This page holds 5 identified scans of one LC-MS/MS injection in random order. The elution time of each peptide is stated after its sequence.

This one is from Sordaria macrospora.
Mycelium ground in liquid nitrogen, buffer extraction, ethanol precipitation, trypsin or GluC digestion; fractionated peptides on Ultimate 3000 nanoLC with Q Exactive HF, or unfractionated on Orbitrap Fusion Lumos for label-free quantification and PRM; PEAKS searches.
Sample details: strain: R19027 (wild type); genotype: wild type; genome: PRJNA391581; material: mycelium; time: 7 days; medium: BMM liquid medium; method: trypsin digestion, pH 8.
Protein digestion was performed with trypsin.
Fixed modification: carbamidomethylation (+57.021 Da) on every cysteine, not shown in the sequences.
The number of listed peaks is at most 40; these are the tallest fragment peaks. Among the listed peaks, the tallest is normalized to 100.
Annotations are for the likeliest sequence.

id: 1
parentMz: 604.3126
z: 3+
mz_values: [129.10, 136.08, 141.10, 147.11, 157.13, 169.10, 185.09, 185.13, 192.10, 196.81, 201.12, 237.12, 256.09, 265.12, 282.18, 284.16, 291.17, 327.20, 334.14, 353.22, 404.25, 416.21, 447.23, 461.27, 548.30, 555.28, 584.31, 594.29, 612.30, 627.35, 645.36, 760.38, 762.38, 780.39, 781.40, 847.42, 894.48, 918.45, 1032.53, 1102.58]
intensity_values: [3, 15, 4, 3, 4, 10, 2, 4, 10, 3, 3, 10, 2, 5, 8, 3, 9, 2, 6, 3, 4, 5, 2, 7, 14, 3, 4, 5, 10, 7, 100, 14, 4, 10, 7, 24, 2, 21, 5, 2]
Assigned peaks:
* 129.10 = y(1)-H2O+
* 136.08 = imm Y
* 141.10 = int. PA-CO
* 147.11 = y(1)+
* 157.13 = int. AL-CO
* 169.10 = int. PA
* 185.09 = int. PS
* 185.13 = int. AL
* 201.12 = int. SL
* 237.12 = a(2)+
* 265.12 = b(2)+
* 282.18 = int. PAL
* 291.17 = y(3)+
* 334.14 = b(3)-H2O+
* 353.22 = int. PALA
* 404.25 = y(4)+
* 447.23 = b(4)-H2O+
* 461.27 = y(5)+
* 548.30 = y(6)+
* 555.28 = int. PALASD
* 584.31 = a(5)+
* 594.29 = b(5)-H2O+
* 612.30 = b(5)+
* 627.35 = y(7)-H2O+
* 645.36 = y(7)+
* 760.38 = y(8)+
* 762.38 = b(7)-H2O+
* 780.39 = b(7)+
* 847.42 = y(9)+
* 918.45 = y(10)+
* 1102.58 = y(12)+
Peptide call: YTSLFPALASDPSGLGSK (secure, 99%)
Retention time: 74.1 min

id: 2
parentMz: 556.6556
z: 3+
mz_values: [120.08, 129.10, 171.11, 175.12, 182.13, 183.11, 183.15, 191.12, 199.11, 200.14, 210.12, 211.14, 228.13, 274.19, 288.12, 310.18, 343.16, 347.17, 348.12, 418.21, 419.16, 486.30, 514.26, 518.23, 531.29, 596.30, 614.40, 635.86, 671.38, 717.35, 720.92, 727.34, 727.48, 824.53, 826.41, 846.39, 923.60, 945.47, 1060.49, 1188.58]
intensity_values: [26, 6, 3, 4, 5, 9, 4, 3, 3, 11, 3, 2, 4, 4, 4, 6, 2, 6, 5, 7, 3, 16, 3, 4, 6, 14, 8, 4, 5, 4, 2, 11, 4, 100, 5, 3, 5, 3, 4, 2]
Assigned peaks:
* 171.11 = int. VA
* 175.12 = y(1)+
* 183.15 = int. PI-CO
* 200.14 = a(2)+
* 210.12 = b(2)-H2O+
* 211.14 = int. PI
* 228.13 = b(2)+
* 288.12 = int. ATD
* 310.18 = b(3)-NH3+
* 348.12 = int. TDM
* 486.30 = y(4)+
* 596.30 = b(6)-H2O+
* 614.40 = y(5)+
* 635.86 = y(11)++
* 671.38 = y(12)++
* 720.92 = y(13)++
* 727.34 = b(7)-H2O+
* 727.48 = y(6)+
* 824.53 = y(7)+
* 826.41 = b(8)-H2O+
* 923.60 = y(8)+
Peptide call: QVVATDMVPIKPITR (secure, 99%)
Retention time: 51.1 min

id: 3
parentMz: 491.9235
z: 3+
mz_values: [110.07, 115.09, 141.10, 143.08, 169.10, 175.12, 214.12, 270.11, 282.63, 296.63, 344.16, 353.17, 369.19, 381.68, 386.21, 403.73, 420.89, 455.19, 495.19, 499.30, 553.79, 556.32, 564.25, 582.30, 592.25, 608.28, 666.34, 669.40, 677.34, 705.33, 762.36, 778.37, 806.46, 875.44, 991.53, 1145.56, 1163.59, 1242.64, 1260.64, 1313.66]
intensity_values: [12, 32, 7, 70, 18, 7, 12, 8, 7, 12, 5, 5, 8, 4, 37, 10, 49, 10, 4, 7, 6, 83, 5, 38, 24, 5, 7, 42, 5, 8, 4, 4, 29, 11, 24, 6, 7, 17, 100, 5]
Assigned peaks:
* 110.07 = imm H
* 115.09 = a(2)+
* 141.10 = int. AP-CO
* 143.08 = b(2)+
* 169.10 = int. AP
* 175.12 = y(1)+
* 214.12 = b(3)+
* 270.11 = int. PGD
* 369.19 = y(3)-NH3+
* 386.21 = y(3)+
* 403.73 = y(7)++
* 420.89 = y(12)+++
* 455.19 = int. PGDGQ
* 499.30 = y(4)+
* 553.79 = y(10)++
* 556.32 = y(5)+
* 582.30 = y(11)++
* 592.25 = int. PGDGQH
* 666.34 = y(13)++
* 669.40 = y(6)+
* 806.46 = y(7)+
* 991.53 = y(9)+
* 1163.59 = y(11)+
* 1242.64 = y(12)-H2O+
* 1260.64 = y(12)+
* 1313.66 = y(13)-H2O+
Peptide call: AAAPGDGQHLGLPNR (secure, 99%)
Retention time: 24.0 min

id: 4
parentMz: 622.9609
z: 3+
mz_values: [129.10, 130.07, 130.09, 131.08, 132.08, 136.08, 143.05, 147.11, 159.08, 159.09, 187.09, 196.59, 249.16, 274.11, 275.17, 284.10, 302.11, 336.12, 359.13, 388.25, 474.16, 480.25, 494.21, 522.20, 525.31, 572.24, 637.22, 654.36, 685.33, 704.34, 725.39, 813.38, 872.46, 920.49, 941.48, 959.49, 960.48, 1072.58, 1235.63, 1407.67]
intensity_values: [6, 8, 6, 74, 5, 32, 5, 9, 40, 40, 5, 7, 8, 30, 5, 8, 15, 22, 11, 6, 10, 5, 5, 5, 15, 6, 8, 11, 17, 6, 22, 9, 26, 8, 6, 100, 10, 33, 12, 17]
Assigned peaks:
* 130.09 = y(1)-NH3+
* 131.08 = a(2)+
* 136.08 = imm Y
* 147.11 = y(1)+
* 159.08 = b(2)+
* 159.09 = imm W
* 275.17 = y(2)+
* 302.11 = int. DW
* 336.12 = int. GDY
* 359.13 = int. DWG
* 388.25 = y(3)+
* 474.16 = int. DWGD
* 480.25 = y(8)++
* 522.20 = int. WGDY
* 525.31 = y(4)+
* 654.36 = y(5)+
* 704.34 = y(12)++
* 725.39 = y(6)+
* 872.46 = y(7)+
* 941.48 = y(8)-H2O+
* 959.49 = y(8)+
* 1072.58 = y(9)+
* 1235.63 = y(10)+
* 1407.67 = y(12)+
Peptide call: SADWGDYISFAEHLQK (secure, 99%)
Retention time: 74.1 min

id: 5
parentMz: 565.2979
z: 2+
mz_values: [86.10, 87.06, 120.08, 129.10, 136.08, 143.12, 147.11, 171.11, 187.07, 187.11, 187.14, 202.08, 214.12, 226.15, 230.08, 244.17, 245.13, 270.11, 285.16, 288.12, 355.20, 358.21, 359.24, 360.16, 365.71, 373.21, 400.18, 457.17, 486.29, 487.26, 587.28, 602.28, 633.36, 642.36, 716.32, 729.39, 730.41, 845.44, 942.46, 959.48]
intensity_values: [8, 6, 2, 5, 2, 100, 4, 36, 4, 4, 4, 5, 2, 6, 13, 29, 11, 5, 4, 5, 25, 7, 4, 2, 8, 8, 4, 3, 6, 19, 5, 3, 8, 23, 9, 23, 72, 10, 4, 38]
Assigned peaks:
* 86.10 = imm L/I
* 87.06 = imm N
* 120.08 = imm F
* 129.10 = y(1)-H2O+
* 143.12 = a(2)+
* 147.11 = y(1)+
* 171.11 = b(2)+
* 202.08 = int. ND-CO
* 214.12 = int. VN
* 226.15 = y(2)-H2O+
* 230.08 = int. ND
* 244.17 = y(2)+
* 245.13 = int. PF
* 285.16 = b(3)+
* 355.20 = y(3)-H2O+
* 358.21 = int. PFI
* 360.16 = int. DPF
* 365.71 = y(6)++
* 373.21 = y(3)+
* 400.18 = b(4)+
* 486.29 = y(4)+
* 487.26 = int. PFIE
* 633.36 = y(5)+
* 730.41 = y(6)+
* 845.44 = y(7)+
* 942.46 = y(8)-NH3+
* 959.48 = y(8)+
Peptide call: AVNDPFIEPK (secure, 99%)
Retention time: 39.9 min